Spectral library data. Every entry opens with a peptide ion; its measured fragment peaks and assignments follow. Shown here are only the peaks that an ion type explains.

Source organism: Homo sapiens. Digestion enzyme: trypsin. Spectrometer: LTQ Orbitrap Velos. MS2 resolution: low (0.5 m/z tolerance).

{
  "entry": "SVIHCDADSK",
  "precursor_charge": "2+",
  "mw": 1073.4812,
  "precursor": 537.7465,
  "ms2": [[187.0, 46, "b2"], [216.1, 47, "y2-H2O"], [234.0, 395, "y2"], [388.1, 185, "y7²⁺"], [420.2, 124, "y4"], [421.3, 45, "y4 iso1"], [437.3, 74, "b4"], [444.8, 781, "y8²⁺"], [528.7, 761, "precursor-H2O²⁺"], [638.2, 105, "y6"], [655.3, 192, "b6"], [775.3, 202, "y7"], [776.3, 76, "y7 iso1"], [841.3, 1000, "b8"], [842.3, 465, "b8 iso1"], [888.4, 99, "y8"], [889.3, 47, "y8 iso1"]]
}
Conf.: 0.99